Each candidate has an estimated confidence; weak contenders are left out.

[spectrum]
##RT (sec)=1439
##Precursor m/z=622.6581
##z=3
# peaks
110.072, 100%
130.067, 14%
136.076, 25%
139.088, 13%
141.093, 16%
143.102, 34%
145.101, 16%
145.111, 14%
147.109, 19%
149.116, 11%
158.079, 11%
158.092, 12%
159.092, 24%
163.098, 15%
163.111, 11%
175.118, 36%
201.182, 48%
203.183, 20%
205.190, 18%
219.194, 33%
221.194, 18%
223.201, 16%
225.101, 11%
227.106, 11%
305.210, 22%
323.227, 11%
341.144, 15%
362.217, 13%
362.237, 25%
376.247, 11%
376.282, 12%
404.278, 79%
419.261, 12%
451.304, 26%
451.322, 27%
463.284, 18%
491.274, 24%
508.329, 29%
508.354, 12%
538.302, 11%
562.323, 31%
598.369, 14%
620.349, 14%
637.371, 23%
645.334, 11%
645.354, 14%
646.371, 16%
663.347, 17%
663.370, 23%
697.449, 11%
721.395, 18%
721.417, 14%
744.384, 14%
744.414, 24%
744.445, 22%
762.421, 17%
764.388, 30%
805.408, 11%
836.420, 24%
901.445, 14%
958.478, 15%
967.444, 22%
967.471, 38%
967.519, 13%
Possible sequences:
1) [+304.2054]-GEATVHMDTFQVAR	0.90
PTMs: an iTRAQ 8-plex tag on the N-terminus | Theoretical neutral mass: 1864.9408 Da | Share of listed intensity explained: 33% | Cleavages seen: 10 of 13 | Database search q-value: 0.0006 | Species: Felis catus | Measured neutral mass: 1864.952 Da
Fragment assignments:
immonium H: 110.072
y1-17: 158.092
y1: 175.118
tag ion: 305.210
b1: 362.237
a2: 463.284
b2: 491.274
b3: 562.323
y5: 620.349
b4-18: 645.354
b4: 663.370
y6: 721.395
b5-18: 744.414
b5: 762.421
y7: 836.420
y8: 967.471

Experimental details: Taxon: Felis catus. Recorded for this sample: time: 7 days post-infection. Proteins were digested with trypsin. The peptides were measured on TripleTOF 5600.